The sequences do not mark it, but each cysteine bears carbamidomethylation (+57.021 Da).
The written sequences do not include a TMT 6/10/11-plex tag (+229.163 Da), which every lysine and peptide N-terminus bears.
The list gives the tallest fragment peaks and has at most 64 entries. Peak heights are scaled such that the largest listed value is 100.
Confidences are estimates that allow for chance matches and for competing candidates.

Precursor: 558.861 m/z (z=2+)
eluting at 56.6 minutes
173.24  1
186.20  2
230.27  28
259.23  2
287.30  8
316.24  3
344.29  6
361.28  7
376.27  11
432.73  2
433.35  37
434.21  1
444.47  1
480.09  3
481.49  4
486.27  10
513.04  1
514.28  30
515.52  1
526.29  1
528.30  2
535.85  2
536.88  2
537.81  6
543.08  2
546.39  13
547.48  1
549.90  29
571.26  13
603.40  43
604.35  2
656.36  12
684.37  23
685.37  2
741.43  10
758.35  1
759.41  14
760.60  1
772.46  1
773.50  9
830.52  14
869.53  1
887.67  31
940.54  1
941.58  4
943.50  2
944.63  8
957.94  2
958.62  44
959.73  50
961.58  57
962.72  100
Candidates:
1. NIGGIGK: 0.95
Chemical formula: C44[13C]8H91N11[15N]2O13 | Calculated mass: 1115.7068 Da | Explained intensity: 39% | Source protein: Uncharacterized protein (PAPYR_7790, A0ABQ8UC51) | Position in protein: 2-8 | Neutral mass: 1115.707 Da | Order not fixed by the main ion series: I2-G3
Ions assigned:
y1 +K: 376.27
y2 +G: 433.35
y3 +I: 546.39
y4 +G: 603.40
y6 +IG: 773.50
b1 +N: 344.29
b3 +IG: 514.28
b4 +G: 571.26
b5 +I: 684.37
b6 +G: 741.43
y3-H2O: 528.30
a1: 316.24
a3: 486.27
a5: 656.36
precursor-H2O^2+: 549.90
y2 isotope: 434.21
y3 isotope: 547.48
y4 isotope: 604.35
b5 isotope: 685.37

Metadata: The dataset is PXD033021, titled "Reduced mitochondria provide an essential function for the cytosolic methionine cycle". The sample was prepared from Paratrimastix pyriformis. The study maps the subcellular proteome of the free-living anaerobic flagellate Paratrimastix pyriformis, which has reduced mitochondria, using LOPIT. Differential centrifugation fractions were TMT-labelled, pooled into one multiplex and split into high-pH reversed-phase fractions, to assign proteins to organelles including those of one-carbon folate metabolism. Conditions of this sample: material: cells; tmt channels: differential centrifugation subcellular fractions (LOPIT). The protease used was trypsin. Spectra were recorded on Orbitrap Fusion using CID fragmentation. Fragment tolerance: 0.5 m/z.